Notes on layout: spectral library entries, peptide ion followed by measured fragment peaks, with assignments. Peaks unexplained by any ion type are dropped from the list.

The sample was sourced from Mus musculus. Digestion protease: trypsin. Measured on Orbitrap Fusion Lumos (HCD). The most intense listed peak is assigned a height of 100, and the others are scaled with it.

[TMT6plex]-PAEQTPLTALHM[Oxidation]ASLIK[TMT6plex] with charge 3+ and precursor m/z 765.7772
(230.170,43) = whole tag
(294.181,28) = int TPL-H2O
(312.192,9) = int TPL
(376.276,65) = y1
(398.260,11) = b2
(489.360,42) = y2
(527.303,25) = b3
(602.444,17) = y3
(655.361,34) = b4
(689.476,36) = y4
(728.414,10) = a5
(738.398,15) = b5-H2O
(756.409,100) = b5
(760.513,65) = y5
(843.550,73) = y6-CH4SO
(907.548,9) = y6
(966.545,14) = b7
(967.548,14) = b7 13C
(980.608,22) = y7-CH4SO
(1049.582,11) = b8-H2O
(1067.594,22) = b8
(1120.620,12) = b9-H2O
(1121.621,13) = b9-H2O 13C
(1138.630,44) = b9
(1251.715,51) = b10
(1252.718,55) = b10 13C
P(correct): 99%